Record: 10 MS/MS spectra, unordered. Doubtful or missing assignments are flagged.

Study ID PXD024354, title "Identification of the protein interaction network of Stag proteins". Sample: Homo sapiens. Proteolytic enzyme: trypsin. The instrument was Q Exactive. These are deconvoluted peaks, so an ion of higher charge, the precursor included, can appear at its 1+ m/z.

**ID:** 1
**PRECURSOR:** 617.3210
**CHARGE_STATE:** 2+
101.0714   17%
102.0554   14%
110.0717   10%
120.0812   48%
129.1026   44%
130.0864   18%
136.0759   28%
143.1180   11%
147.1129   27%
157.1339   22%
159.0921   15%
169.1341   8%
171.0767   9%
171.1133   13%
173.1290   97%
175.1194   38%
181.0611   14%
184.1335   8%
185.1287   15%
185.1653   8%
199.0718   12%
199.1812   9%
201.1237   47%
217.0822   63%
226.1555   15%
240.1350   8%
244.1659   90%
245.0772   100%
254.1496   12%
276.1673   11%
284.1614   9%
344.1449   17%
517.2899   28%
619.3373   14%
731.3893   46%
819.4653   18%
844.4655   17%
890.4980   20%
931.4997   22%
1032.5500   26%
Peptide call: DEVASLLFDPK - very high, 99%
Peak identities: b2 (245.0772), y2 (244.1659), a2 (217.0822), immonium F (120.0812), y1-H2O (129.1026), y1 (147.1129), y8 (890.4980), y7 (819.4653), y1-NH3 (130.0864), b3 (344.1449), y2-H2O (226.1555), immonium E (102.0554)

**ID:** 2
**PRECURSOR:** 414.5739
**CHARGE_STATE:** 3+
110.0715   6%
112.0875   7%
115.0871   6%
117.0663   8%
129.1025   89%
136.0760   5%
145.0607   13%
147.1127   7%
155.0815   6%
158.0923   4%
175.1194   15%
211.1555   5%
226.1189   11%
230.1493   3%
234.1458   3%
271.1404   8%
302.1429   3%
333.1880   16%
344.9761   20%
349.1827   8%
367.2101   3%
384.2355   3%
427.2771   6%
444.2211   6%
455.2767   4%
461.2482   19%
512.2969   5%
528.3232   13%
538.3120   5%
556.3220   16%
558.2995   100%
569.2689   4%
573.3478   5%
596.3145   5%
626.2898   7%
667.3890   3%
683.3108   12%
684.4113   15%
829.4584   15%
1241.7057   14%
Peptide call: RVQATKPQASR - very high, 99%
Peak identities: y5 (558.2995), y4 (461.2482), y3 (333.1880), b5 (556.3220), b6 (684.4113), y1 (175.1194), p (1241.7057), a5 (528.3232), PQ internal (226.1189), y5-NH3^2+ (271.1404), immonium R-NH3 (112.0875), a4 (427.2771), y4-NH3 (444.2211), b5-H2O (538.3120), b4 (455.2767), y1-NH3 (158.0923), b6-NH3 (667.3890), TK internal (230.1493), b3-NH3 (367.2101), b3 (384.2355)

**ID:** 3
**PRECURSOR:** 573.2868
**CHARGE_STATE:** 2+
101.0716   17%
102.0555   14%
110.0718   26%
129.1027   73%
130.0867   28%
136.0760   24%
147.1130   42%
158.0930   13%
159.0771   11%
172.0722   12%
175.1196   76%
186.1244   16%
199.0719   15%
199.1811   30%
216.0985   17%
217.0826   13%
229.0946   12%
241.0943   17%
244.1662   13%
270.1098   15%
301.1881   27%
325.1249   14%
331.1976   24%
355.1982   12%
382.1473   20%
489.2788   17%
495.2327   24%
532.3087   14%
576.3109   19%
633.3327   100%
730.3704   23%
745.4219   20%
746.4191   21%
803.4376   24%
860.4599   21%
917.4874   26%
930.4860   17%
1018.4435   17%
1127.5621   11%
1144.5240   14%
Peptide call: SQTVAMQGPAR - high, 90%
Peak identities: y1 (175.1196), y7 (730.3704), b2 (216.0985), immonium Q (101.0716), y9 (930.4860), b2-NH3 (199.0719), y1-NH3 (158.0930)

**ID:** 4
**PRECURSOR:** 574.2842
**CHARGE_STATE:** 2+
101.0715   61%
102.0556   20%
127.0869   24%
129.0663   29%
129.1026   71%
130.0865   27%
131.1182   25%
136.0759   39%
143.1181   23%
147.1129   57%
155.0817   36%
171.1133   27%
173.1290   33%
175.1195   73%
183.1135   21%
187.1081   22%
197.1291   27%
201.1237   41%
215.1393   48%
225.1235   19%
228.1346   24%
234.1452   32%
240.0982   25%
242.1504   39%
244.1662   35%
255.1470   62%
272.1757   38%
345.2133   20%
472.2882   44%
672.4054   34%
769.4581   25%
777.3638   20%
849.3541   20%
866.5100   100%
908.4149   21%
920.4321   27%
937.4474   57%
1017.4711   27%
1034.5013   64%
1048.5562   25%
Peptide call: LNSEMDITPK - very high, 99%
Peak identities: y1-H2O (129.1026), y1 (147.1129), y2 (244.1662), y8 (920.4321), y1-NH3 (130.0865), b2 (228.1346), immonium E (102.0556), y3 (345.2133)

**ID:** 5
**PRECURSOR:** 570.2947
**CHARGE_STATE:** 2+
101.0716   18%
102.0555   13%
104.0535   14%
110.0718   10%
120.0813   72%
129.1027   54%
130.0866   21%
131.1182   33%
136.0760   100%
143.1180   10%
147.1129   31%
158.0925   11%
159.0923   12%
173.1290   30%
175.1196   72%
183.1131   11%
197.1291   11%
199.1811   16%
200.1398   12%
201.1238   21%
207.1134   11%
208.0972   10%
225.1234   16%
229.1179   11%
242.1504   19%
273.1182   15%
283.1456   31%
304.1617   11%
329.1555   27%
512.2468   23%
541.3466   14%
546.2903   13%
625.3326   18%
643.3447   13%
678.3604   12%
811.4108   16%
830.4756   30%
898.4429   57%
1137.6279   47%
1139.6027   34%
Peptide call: LQSWLYSSR - very high, 99%
Peak identities: immonium Y (136.0760), y1 (175.1196), y7 (898.4429), y4 (512.2468), b2 (242.1504), y5 (625.3326), immonium Q (101.0716), y6 (811.4108), b2-NH3 (225.1234), immonium W (159.0923), y5-H2O^2+ (304.1617), y1-NH3 (158.0925)

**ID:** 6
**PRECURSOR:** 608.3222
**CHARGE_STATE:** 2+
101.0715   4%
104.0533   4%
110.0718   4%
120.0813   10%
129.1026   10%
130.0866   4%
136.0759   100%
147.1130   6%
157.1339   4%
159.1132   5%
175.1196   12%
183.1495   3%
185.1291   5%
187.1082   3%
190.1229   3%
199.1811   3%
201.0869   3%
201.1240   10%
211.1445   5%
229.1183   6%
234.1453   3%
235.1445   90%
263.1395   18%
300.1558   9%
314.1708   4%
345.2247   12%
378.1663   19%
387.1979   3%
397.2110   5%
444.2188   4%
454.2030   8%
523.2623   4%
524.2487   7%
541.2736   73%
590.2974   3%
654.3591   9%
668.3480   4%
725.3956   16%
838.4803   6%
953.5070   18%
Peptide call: QSNLQEVLER - low, 55%; alternatively TALRPDMWPK selected as M+1 - very low, 5%; alternatively another sequence or form - low, 40%
Peak identities (top candidate): y1 (175.1196), a1 (101.0715), y5-H2O^2+ (314.1708)

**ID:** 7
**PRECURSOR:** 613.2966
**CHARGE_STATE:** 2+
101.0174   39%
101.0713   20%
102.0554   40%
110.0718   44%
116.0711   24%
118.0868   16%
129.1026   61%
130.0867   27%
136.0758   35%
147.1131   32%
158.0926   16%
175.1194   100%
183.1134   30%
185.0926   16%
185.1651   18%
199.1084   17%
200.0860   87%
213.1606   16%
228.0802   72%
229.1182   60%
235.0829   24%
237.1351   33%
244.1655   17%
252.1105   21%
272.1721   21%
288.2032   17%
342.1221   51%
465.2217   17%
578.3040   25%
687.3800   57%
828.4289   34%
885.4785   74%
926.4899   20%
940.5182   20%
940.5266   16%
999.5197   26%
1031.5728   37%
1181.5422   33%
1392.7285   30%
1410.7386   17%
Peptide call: VHNNLQDGTEV - high, 90%
Peak identities: y2-H2O (229.1182), immonium H (110.0718), immonium E (102.0554), b2 (237.1351), b5 (578.3040), immonium Q (101.0713), b4 (465.2217), y1 (118.0868)

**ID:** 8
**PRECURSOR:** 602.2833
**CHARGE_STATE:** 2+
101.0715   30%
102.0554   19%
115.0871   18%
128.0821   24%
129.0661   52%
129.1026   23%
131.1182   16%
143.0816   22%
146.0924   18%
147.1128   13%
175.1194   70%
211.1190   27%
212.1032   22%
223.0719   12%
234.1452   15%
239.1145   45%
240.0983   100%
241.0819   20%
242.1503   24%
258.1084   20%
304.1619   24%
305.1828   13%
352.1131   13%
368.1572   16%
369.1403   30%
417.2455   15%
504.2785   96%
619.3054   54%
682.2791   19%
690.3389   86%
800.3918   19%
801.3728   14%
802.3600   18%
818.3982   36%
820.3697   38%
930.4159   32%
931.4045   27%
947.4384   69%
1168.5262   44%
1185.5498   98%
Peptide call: QQEQADSLER - very high, 99%
Peak identities: b2-NH3 (240.0983), y4 (504.2785), y6 (690.3389), y1 (175.1194), y8 (947.4384), y5 (619.3054), b2-H2O (239.1145), y7 (818.3982), y8-NH3 (930.4159), b3-NH3 (369.1403), a1 (101.0715), y2 (304.1619), QE internal (258.1084), immonium E (102.0554), y7-H2O (800.3918), b6-H2O (682.2791), b3-H2O (368.1572), y3 (417.2455), y7-NH3 (801.3728)

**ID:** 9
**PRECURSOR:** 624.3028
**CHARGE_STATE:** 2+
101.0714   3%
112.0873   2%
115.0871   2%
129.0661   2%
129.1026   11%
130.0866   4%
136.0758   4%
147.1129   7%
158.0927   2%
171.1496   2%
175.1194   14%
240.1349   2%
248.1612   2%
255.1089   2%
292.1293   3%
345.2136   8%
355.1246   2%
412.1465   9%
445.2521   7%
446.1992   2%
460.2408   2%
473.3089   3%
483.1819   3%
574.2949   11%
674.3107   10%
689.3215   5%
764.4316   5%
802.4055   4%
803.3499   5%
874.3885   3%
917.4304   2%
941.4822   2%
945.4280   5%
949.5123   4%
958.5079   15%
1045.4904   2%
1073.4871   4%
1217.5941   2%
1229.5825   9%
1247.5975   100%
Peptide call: SSDRLDEAAQR - very high, 99%
Peak identities: p (1247.5975), y8 (958.5079), y1 (175.1194), y5 (574.2949), b6 (674.3107), y4 (445.2521), y6 (689.3215), b7 (803.3499), b9 (945.4280), y7 (802.4055), b10 (1073.4871), b8 (874.3885), immonium Q (101.0714), y1-NH3 (158.0927), a9 (917.4304), immonium R-NH3 (112.0873), y8-NH3 (941.4822), b4 (446.1992), a10 (1045.4904)

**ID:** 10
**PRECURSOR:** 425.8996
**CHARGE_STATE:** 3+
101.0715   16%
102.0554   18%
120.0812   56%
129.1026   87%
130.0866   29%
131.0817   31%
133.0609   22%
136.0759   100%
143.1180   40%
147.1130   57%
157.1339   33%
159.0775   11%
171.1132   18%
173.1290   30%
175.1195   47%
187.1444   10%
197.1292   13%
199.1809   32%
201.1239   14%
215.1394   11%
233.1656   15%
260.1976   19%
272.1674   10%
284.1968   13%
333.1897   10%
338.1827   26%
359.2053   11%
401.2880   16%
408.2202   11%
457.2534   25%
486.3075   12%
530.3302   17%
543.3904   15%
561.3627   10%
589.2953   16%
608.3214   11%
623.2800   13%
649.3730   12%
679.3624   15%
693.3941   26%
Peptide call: DGKDSETGLLIK - high, 90%
Peak identities: y1-H2O (129.1026), y1 (147.1130), y1-NH3 (130.0866), y2 (260.1976), immonium E (102.0554), y5 (543.3904), y3^2+ (187.1444)